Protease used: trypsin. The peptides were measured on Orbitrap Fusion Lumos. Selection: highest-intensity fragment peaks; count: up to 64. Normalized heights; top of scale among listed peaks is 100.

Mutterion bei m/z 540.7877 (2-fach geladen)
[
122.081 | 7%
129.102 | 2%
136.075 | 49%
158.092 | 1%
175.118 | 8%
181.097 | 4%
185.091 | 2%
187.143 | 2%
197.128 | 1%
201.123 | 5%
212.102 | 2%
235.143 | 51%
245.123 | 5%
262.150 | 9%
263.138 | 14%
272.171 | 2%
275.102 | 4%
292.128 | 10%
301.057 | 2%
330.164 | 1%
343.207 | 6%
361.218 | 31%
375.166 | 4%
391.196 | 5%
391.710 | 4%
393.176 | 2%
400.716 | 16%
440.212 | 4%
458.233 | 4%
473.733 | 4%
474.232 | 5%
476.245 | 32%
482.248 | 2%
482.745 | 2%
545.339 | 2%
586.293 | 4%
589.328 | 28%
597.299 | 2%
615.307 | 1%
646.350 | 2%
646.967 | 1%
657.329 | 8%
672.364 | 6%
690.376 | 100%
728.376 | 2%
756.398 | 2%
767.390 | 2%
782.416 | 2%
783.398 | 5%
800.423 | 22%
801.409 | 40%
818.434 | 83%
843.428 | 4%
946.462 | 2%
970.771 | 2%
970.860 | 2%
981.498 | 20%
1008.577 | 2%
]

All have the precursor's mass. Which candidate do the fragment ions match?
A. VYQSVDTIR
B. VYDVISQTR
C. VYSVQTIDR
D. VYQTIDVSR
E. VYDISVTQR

The answer is D, VYQTIDVSR.

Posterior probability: 0.99
Fragment ions: y6 = 690.376; y7 = 818.434; a2 = 235.143; immonium Y = 136.075; b7-H2O = 801.409; y4 = 476.245; y3 = 361.218; y5 = 589.328; y7-H2O = 800.423; y8 = 981.498; y7-H2O(2+) = 400.716; b2 = 263.138; YQ internal = 292.128; y2 = 262.150; y1 = 175.118; y3-H2O = 343.207; y6-H2O = 672.364; b4-H2O = 474.232; y2-NH3 = 245.123; b3 = 391.196; y4-H2O = 458.233; YQT-H2O internal = 375.166; y8-H2O(2+) iso1 = 482.745; y8-H2O(2+) = 482.248; YQT internal = 393.176; y1-NH3 = 158.092; TID internal = 330.164